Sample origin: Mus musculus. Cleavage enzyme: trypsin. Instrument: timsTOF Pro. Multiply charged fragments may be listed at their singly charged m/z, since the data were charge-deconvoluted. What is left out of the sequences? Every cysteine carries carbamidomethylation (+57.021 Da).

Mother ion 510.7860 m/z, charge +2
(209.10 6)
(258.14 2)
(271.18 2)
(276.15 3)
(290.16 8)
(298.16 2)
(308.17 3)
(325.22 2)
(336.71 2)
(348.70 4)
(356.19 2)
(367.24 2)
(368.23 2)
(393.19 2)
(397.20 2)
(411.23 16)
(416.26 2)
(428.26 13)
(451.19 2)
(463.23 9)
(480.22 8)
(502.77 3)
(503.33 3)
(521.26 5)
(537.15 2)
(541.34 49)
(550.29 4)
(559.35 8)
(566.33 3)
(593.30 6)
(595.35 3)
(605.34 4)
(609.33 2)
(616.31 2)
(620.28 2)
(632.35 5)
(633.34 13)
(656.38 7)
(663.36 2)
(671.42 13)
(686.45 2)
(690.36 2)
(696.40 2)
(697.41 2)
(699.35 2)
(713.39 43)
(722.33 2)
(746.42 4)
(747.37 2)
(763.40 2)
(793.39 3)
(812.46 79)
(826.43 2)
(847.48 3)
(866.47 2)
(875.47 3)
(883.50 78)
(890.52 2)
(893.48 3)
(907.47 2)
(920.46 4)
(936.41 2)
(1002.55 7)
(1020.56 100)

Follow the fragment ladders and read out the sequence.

At charge 2+, a precursor m/z of 510.7860 gives a neutral mass of 1019.557 Da.

y series | from C-terminus | start H2O + H+ (19.018):
y 428.26: +409.24 = an unresolved gap
y 541.34: +113.08 = L/I
y 656.38: +115.04 = D
y 713.39: +57.01 = G
y 812.46: +99.07 = V
y 883.50: +71.04 = A
From the end of the y ladder to the whole peptide (MH+): 137.06 = H

b series read N-terminus first; origin at a proton (1.007):
b2 209.10: +208.09 = possibly A + H
b3 308.17: +99.07 = V
b5 480.22: +172.05 = possibly D + G
b6 593.30: +113.08 = L/I
b7 690.36: +97.06 = P
b8 747.37: +57.01 = G
MH+ minus water minus the last b ion: 255.18 = possibly R + V

That gives HAVGDLPG(255.18 Da); these steps do not settle the rest. L is written for L/I.

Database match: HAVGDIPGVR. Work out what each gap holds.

Gap 255.18 -> VR (255.170)
Total: 1019.551 Da calculated, 1019.557 Da from the precursor.

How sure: 0.99
Fragment assignments:
1020.56 prec
812.46 y(8)
883.50 y(9)
541.34 y(5)
713.39 y(7)
411.23 y(4)-NH3
428.26 y(4)
480.22 b(5)
290.16 b(3)-H2O
656.38 y(6)
593.30 b(6)
209.10 b(2)
308.17 b(3)
866.47 y(9)-NH3
747.37 b(8)
367.24 int. IPGV
690.36 b(7)